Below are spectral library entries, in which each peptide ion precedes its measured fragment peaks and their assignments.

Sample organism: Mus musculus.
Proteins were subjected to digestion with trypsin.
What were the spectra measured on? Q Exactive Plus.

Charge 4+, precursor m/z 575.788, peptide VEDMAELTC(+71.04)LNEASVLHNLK
169.133[60];
171.076[38];
183.112[23];
187.108[17];
187.143[17];
197.128[39];
199.071[11];
199.180[41];
201.085[33];
201.123[72] [a2];
203.084[22];
204.133[22];
215.139[10];
217.133[46];
219.079[39];
227.174[10];
228.134[23];
229.118[67] [b2];
244.092[34];
245.076[37];
245.127[43];
247.074[37];
248.105[34];
251.150[10];
252.107[19];
260.142[65];
260.196[35] [y2];
276.100[29];
284.159[25];
288.137[25];
314.170[10] [int(AEL)];
315.129[19] [int(NEA)];
318.111[18] [int(DMA)];
332.126[27] [int(MAE)];
344.145[68] [b3];
344.189[13];
358.105[36] [int(EDM-H2O)];
365.190[20] [int(LHN)];
374.239[39] [y3];
376.116[21] [int(EDM)];
402.181[10] [int(C(+71.04)LN)];
429.145[20];
447.150[48];
456.221[8];
459.225[33];
475.188[9] [b4];
480.219[10];
510.264[8];
511.296[100] [y4];
542.612[24];
543.252[31];
546.225[21] [b5];
554.294[9] [y10-NH3 2+];
556.278[27];
562.805[26] [y10 2+];
572.306[20];
590.316[8];
593.305[37];
619.344[28] [y11 2+];
624.382[76] [y5];
630.282[75];
655.342[8];
661.287[9];
669.361[47];
675.262[54] [b6];
706.376[44] [y12 2+];
723.454[32] [y6];
729.354[27];
730.348[8];
748.408[8];
756.895[24] [y13 2+];
764.884[21];
765.386[32];
768.443[12];
797.482[9];
810.481[98] [y7];
813.913[17];
826.369[10];
844.380[75];
862.469[10];
864.468[9];
881.521[91] [y8];
897.464[35];
905.458[28];
913.492[23] [y16 2+];
957.462[31];
960.479[17];
975.535[8];
977.499[30];
992.545[10] [y9-H2O];
995.498[18];
996.513[9];
1010.560[36] [y9];
1070.544[9];
1107.582[18] [y10-NH3];
1109.535[9];
1124.607[76] [y10];
1185.576[34];
1237.702[32] [y11];
1284.629[35]
Conf.: fairly high, 90%

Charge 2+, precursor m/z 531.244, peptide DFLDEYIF
82.354[2];
83.207[2];
86.097[100] [imm. L/I];
89.060[4];
95.050[4];
95.086[3];
97.065[16];
97.484[5];
99.045[5];
99.081[3];
101.060[9];
101.071[11];
103.076[2];
104.053[3];
107.086[4];
109.101[3];
110.072[3];
111.081[4];
113.060[10];
115.076[4];
116.133[2];
120.081[83] [imm. F];
121.101[4];
123.041[10];
123.081[16];
124.278[2];
125.060[3];
125.097[3];
129.103[3];
136.075[45] [imm. Y];
137.058[4];
138.666[2];
139.075[5];
149.060[3];
151.075[3];
153.091[6];
155.105[3];
157.086[3];
159.018[2];
163.111[2];
166.086[64] [y1];
169.086[15];
171.063[3];
171.101[4];
173.130[2];
181.085[4];
183.102[2];
193.120[4];
193.159[2];
197.117[3];
209.079[3];
229.119[3] [int(LD)];
235.109[19] [a2];
237.108[3];
239.129[2];
245.076[11] [int(DE)];
249.160[4] [int(YI-CO)];
263.102[14] [b2];
277.153[2] [int(YI)];
279.166[3] [y2];
292.128[5];
293.172[4];
303.170[2];
328.332[3];
338.186[2];
358.164[4];
360.105[3];
376.185[10] [b3];
381.143[4];
408.143[3];
478.960[3];
491.213[4] [b4];
559.265[3];
564.311[9];
620.259[2] [b5];
695.353[15];
961.559[3]
Conf.: high, 98%

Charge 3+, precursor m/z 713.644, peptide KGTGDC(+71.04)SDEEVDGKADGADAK
147.058[6];
147.113[43] [y1];
169.097[7] [b2-NH3];
175.119[6];
186.123[26] [b2];
200.139[10] [y2-H2O];
201.123[8] [y2-NH3];
204.134[7];
213.086[6];
218.150[100] [y2];
223.155[7];
234.145[7];
244.092[5] [int(ADG)];
245.076[5] [int(DE)];
251.150[10];
283.139[9];
291.120[7];
301.150[9] [int(DGK)];
333.176[13] [y3];
335.144[6];
353.156[27];
372.186[6] [int(DGKA)];
388.201[7] [y8 2+];
416.712[27] [y9 2+];
422.225[8];
430.158[11];
449.239[5];
459.219[21] [b5];
461.235[35] [y5];
466.243[11];
474.225[16] [y10 2+];
482.687[6] [b9 2+];
505.735[6];
523.759[8] [y11 2+];
545.308[8];
558.253[8] [y6-H2O];
574.667[5];
576.262[28] [y6];
579.700[4];
597.260[7];
615.272[21];
633.267[8] [b6];
638.298[7];
647.298[67] [y7];
649.887[8];
650.005[7];
656.322[17];
672.321[6];
672.816[8];
681.337[62];
695.813[5];
702.300[7];
704.337[9];
704.827[11];
705.323[15];
707.644[25] [p-H2O 3+];
720.299[9] [b7];
730.303[14];
753.323[5];
773.326[6] [b15-H2O 2+];
775.395[11] [y8];
782.330[6] [b15 2+];
782.839[10] [b15 2+ iso1];
800.318[12];
817.313[7] [b8-H2O];
818.325[18];
829.369[7];
832.417[34] [y9];
835.322[43] [b8];
839.841[11] [b16 2+];
840.855[9] [y16 2+];
882.370[12];
929.433[7] [y10-H2O];
946.359[5] [b9-H2O];
947.445[53] [y10];
952.386[6] [b19-H2O 2+];
952.880[9] [b19-NH3 2+];
954.930[6];
960.474[54];
961.401[28];
961.890[31];
962.373[12];
964.366[38] [b9];
977.429[6];
997.424[6];
1005.915[11] [y20 2+];
1046.510[17] [y11];
1073.560[6];
1075.406[8] [b10-H2O];
1093.410[65] [b10];
1125.491[16];
1129.480[9];
1164.493[5];
1175.541[11];
1192.480[22] [b11];
1193.468[14];
1289.498[5] [b12-H2O];
1307.500[31] [b12];
1364.526[12] [b13];
1381.565[8]
Conf.: fairly high, 90%

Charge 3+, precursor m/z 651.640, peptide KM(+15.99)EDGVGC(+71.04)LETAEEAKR
136.075[11];
137.807[3];
145.097[3];
147.058[30];
147.112[14];
159.092[5];
161.091[3];
171.076[3];
175.119[32] [y1];
187.053[3];
189.087[5];
200.140[6] [int(AK)];
201.124[9];
204.080[6] [int(GC(+71.04)-CO)];
212.140[3] [b2-CH4SO];
213.086[3];
215.139[4] [int(LE-CO)];
218.096[5];
219.148[61];
225.098[3];
225.120[3];
229.117[3];
232.075[4] [int(GC(+71.04))];
235.118[6];
240.134[4];
243.133[5] [int(LE)];
246.181[4];
247.144[24];
255.149[6];
258.108[4];
260.142[4];
262.148[3];
272.175[30];
300.175[3];
304.166[3];
316.674[3] [y5 2+];
324.653[4];
348.189[4];
352.190[5] [y6 2+];
374.249[14] [y3];
380.168[3];
386.693[5];
401.673[11];
402.714[5] [y7 2+];
431.175[3] [int(ETAE)];
440.185[4];
458.226[5] [y8-H2O 2+];
498.234[3];
502.274[12];
503.295[25] [y4];
520.206[5] [b4];
538.298[3];
577.227[11] [b5];
597.765[5];
598.276[4];
614.324[5] [y5-H2O];
615.310[3] [y5-NH3];
630.300[5] [y11-H2O 2+];
632.335[32] [y5];
638.317[4];
639.309[3] [y11 2+];
640.307[6];
643.323[4];
669.320[5] [b7-CH4SO];
676.292[18] [b6];
677.305[4];
695.342[20];
703.372[45] [y6];
715.306[6] [b7-H2O];
733.316[33] [b7];
735.315[3];
782.374[30];
802.343[21];
804.420[93] [y7];
841.471[12];
843.368[11] [b8-CH4SO];
857.445[5];
869.406[31];
907.369[20] [b8];
915.457[17] [y8-H2O];
928.379[4];
933.464[70] [y8];
956.447[40] [b9-CH4SO];
1003.541[23];
1020.451[4] [b9];
1021.451[6];
1046.539[21] [y9];
1057.489[100];
1278.634[4]
Conf.: fairly high, 90%